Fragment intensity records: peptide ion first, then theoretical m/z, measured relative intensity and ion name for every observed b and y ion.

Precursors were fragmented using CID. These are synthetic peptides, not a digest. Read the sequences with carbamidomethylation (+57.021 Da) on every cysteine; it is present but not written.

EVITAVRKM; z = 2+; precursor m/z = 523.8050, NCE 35
150.058 (1) <y1>
229.118 (29) <b2>
267.165 (1) <y4++>
278.153 (6) <y2>
302.684 (3) <y5++>
342.202 (8) <b3>
353.207 (18) <y6++>
385.232 (3) <b7++>
409.749 (99) <y7++>
434.254 (24) <y3>
443.250 (5) <b4>
449.279 (20) <b8++>
459.284 (15) <y8++>
533.323 (36) <y4>
604.360 (48) <y5>
613.356 (2) <b6>
705.408 (100) <y6>
769.457 (8) <b7>
818.492 (49) <y7>
897.552 (5) <b8>
917.560 (1) <y8>

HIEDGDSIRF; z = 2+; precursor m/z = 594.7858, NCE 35
166.086 (1) <y1>
251.150 (36) <b2>
319.169 (1) <y5++>
322.187 (3) <y2>
334.138 (2) <b6++>
377.654 (1) <b7++>
380.193 (3) <b3>
405.193 (1) <y7++>
434.196 (1) <b8++>
435.271 (1) <y3>
469.714 (1) <y8++>
495.220 (18) <b4>
512.246 (23) <b9++>
522.303 (30) <y4>
526.256 (2) <y9++>
552.241 (2) <b5>
637.330 (2) <y5>
667.268 (17) <b6>
694.352 (28) <y6>
754.300 (1) <b7>
809.379 (19) <y7>
867.384 (2) <b8>
938.421 (100) <y8>
1023.485 (1) <b9>
1051.505 (19) <y9>

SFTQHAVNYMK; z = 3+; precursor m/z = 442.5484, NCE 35
139.580 (1) <y2++>
147.113 (1) <y1>
221.112 (1) <y3++>
235.108 (9) <b2>
278.133 (1) <y4++>
278.153 (1) <y2>
301.140 (1) <b5++>
327.668 (1) <y5++>
336.155 (1) <b3>
336.659 (1) <b6++>
363.186 (1) <y6++>
386.193 (1) <b7++>
431.716 (2) <y7++>
464.214 (1) <b4>
495.745 (3) <y8++>
524.746 (1) <b9++>
546.269 (100) <y9++>
555.260 (2) <y4>
590.266 (1) <b10++>
601.273 (1) <b5>
619.803 (3) <y10++>
654.328 (1) <y5>
672.310 (1) <b6>
725.365 (1) <y6>
771.378 (1) <b7>
862.424 (1) <y7>
1048.485 (1) <b9>

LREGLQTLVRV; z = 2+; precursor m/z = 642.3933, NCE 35
270.192 (20) <b2>
274.187 (14) <y2>
285.174 (1) <b5++>
294.197 (1) <y5++>
349.203 (2) <b6++>
358.227 (1) <y6++>
373.256 (8) <y3>
399.235 (18) <b3>
399.727 (18) <b7++>
443.279 (1) <y8++>
456.257 (10) <b4>
456.269 (10) <b8++>
486.340 (13) <y4>
505.803 (5) <b9++>
569.341 (33) <b5>
583.854 (77) <b10++>
585.851 (20) <y10++>
587.388 (29) <y5>
697.399 (28) <b6>
715.446 (33) <y6>
798.447 (26) <b7>
828.530 (13) <y7>
885.552 (70) <y8>
911.531 (54) <b8>
1010.599 (59) <b9>
1014.594 (100) <y9>
1166.700 (1) <b10>
1170.695 (1) <y10>

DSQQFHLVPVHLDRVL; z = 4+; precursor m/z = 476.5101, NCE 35
194.139 (1) <y3++>
203.066 (6) <b2>
231.170 (1) <y2>
251.485 (1) <y6+++>
284.508 (1) <y7+++>
308.195 (1) <y5++>
316.859 (1) <y8+++>
331.125 (1) <b3>
372.159 (1) <b6++>
387.271 (1) <y3>
387.577 (1) <y10+++>
426.259 (8) <y7++>
428.701 (1) <b7++>
430.219 (2) <b11+++>
459.183 (6) <b4>
467.914 (22) <b12+++>
474.785 (1) <y8++>
478.235 (1) <b8++>
482.286 (33) <y12+++>
502.298 (2) <y4>
506.256 (1) <b13+++>
526.762 (1) <b9++>
558.290 (1) <b14+++>
567.658 (100) <y14+++>
580.861 (4) <y10++>
591.313 (3) <b15+++>
596.669 (11) <y15+++>
606.252 (1) <b5>
615.382 (6) <y5>
644.825 (1) <b11++>
649.391 (2) <y11++>
701.367 (1) <b12++>
722.925 (1) <y12++>
743.311 (1) <b6>
752.441 (2) <y6>
758.881 (1) <b13++>
851.510 (1) <y7>
856.395 (1) <b7>
948.562 (1) <y8>
955.463 (1) <b8>
1047.631 (1) <y9>
1160.715 (1) <y10>

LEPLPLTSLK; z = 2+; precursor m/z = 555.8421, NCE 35
243.134 (24) <b2>
260.197 (1) <y2>
281.184 (1) <y5++>
329.710 (1) <y6++>
340.187 (1) <b3>
347.229 (1) <y3>
386.252 (1) <y7++>
434.779 (100) <y8++>
448.277 (1) <y4>
453.271 (2) <b4>
499.300 (11) <y9++>
550.324 (1) <b5>
561.361 (1) <y5>
658.413 (11) <y6>
663.408 (1) <b6>
764.455 (1) <b7>
771.497 (1) <y7>
851.487 (1) <b8>
868.550 (78) <y8>
964.571 (1) <b9>
997.593 (1) <y9>

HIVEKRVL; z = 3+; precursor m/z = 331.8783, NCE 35
126.079 (1) <b2++>
132.102 (16) <y1>
175.613 (1) <b3++>
194.139 (1) <y3++>
231.170 (9) <y2>
240.134 (9) <b4++>
251.150 (66) <b2>
258.187 (100) <y4++>
304.182 (11) <b5++>
322.708 (6) <y5++>
350.219 (38) <b3>
372.242 (67) <y6++>
382.232 (23) <b6++>
387.271 (65) <y3>
428.784 (76) <y7++>
431.767 (53) <b7++>
479.261 (61) <b4>
515.366 (37) <y4>
607.356 (1) <b5>
644.409 (12) <y5>
743.477 (2) <y6>

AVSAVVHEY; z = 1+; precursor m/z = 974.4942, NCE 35
311.124 (3) <y2>
329.182 (2) <b4>
428.250 (10) <b5>
448.183 (51) <y3>
527.319 (8) <b6>
547.251 (24) <y4>
646.320 (12) <y5>
664.378 (44) <b7>
717.357 (5) <y6>
793.420 (100) <b8>
804.389 (12) <y7>
903.457 (1) <y8>

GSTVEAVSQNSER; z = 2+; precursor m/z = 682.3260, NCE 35
246.108 (1) <b3>
304.162 (4) <y2>
345.177 (4) <b4>
391.194 (9) <y3>
410.201 (1) <y7++>
474.219 (5) <b5>
505.237 (24) <y4>
510.241 (3) <y9++>
545.257 (11) <b6>
559.775 (3) <y10++>
610.299 (3) <y11++>
633.295 (23) <y5>
644.325 (44) <b7>
653.815 (1) <y12++>
720.327 (100) <y6>
731.357 (10) <b8>
819.396 (29) <y7>
859.416 (11) <b9>
890.433 (28) <y8>
973.458 (6) <b10>
1019.475 (23) <y9>
1060.491 (4) <b11>
1118.544 (1) <y10>
1189.533 (4) <b12>
1219.591 (1) <y11>

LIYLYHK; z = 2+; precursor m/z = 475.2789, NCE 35
147.113 (1) <y1>
227.175 (17) <b2>
284.172 (1) <y2>
362.195 (11) <y5++>
390.239 (6) <b3>
418.737 (6) <y6++>
447.235 (8) <y3>
503.323 (2) <b4>
560.319 (8) <y4>
666.386 (1) <b5>
723.382 (100) <y5>
803.445 (5) <b6>
836.466 (3) <y6>

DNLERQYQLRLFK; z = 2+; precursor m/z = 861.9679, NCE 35
294.181 (1) <y2>
343.161 (1) <b3>
402.758 (1) <y6++>
407.265 (1) <y3>
460.217 (1) <b7++>
472.204 (1) <b4>
484.290 (1) <y7++>
524.246 (1) <b8++>
548.319 (1) <y8++>
563.366 (2) <y4>
580.788 (1) <b9++>
626.370 (10) <y9++>
628.305 (3) <b5>
658.839 (12) <b10++>
676.450 (2) <y5>
715.381 (4) <b11++>
747.433 (5) <y11++>
756.363 (2) <b6>
788.915 (7) <b12++>
804.454 (100) <y12++>
804.509 (100) <y6>
919.427 (2) <b7>
967.572 (4) <y7>
1047.485 (3) <b8>
1095.631 (3) <y8>
1160.569 (3) <b9>
1251.732 (1) <y9>
1316.671 (1) <b10>
1380.775 (1) <y10>
1429.755 (1) <b11>
1576.823 (2) <b12>
1607.902 (1) <y12>

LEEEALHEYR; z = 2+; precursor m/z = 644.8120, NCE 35
243.134 (21) <b2>
338.182 (65) <y2>
359.188 (3) <y5++>
372.177 (9) <b3>
394.706 (6) <y6++>
459.227 (8) <y7++>
467.225 (40) <y3>
476.225 (1) <b8++>
501.219 (9) <b4>
523.749 (57) <y8++>
557.756 (3) <b9++>
572.256 (16) <b5>
588.270 (24) <y9++>
604.284 (100) <y4>
685.340 (9) <b6>
717.368 (53) <y5>
788.405 (44) <y6>
822.399 (25) <b7>
917.448 (27) <y7>
951.442 (52) <b8>
1046.490 (45) <y8>
1114.505 (9) <b9>
1175.533 (2) <y9>